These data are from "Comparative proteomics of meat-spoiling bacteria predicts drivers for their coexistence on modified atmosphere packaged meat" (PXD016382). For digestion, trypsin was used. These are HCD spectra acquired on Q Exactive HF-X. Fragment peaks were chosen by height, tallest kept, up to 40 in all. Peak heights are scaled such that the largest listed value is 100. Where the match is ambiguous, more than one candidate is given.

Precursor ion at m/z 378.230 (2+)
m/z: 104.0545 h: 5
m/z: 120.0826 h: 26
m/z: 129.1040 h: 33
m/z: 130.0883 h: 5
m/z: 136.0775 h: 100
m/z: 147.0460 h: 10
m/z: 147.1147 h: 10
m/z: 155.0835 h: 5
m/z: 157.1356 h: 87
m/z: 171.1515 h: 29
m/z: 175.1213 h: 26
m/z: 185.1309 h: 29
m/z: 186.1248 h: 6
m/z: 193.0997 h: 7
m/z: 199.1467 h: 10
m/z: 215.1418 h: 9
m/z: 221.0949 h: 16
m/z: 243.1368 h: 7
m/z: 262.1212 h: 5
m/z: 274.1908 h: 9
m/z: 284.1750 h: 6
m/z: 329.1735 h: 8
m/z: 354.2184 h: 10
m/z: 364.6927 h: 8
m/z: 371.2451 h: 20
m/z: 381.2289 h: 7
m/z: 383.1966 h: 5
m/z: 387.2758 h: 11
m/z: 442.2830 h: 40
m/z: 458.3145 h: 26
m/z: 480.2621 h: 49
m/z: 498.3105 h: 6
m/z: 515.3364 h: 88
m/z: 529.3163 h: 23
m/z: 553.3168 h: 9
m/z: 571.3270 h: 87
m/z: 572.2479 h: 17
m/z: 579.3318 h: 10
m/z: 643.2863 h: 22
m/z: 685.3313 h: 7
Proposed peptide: ALEAPVR
Probability: 99%
PTMs: none; Elemental formula: C33H58N10O10; Explained intensity: 35%; Bonds covered: 5 of 6; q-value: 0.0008; Measured neutral mass: 754.445 Da; Residues whose order the peaks leave open: A1-L2
Peaks accounted for: y5 = 571.33, a2 = 157.14, y4 = 442.28, b2 = 185.13, y1 = 175.12, y3 = 371.25, y3-NH3 = 354.22, y5-H2O = 553.32, y2 = 274.19